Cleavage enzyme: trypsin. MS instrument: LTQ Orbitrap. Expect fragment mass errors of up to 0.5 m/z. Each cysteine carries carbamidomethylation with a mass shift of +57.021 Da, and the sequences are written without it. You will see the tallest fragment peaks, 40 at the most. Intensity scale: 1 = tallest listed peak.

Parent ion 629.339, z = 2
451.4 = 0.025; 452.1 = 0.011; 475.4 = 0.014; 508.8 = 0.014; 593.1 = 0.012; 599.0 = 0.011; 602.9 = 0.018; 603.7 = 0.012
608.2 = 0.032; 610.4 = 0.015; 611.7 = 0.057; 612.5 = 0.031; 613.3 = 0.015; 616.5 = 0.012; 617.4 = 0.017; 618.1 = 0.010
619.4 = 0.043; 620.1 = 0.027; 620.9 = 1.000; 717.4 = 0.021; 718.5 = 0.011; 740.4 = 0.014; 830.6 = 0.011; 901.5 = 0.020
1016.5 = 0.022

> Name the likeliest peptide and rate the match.
1. QLDALNKNWR | 0.99

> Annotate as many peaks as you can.
451.4 (y7^2+), 717.4 (y5), 718.5 (y5 13C), 1016.5 (y8)

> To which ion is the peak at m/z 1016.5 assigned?
At m/z 1016.5 the ion is y8, which denotes the last 8 residues (DALNKNWR), charge 1+.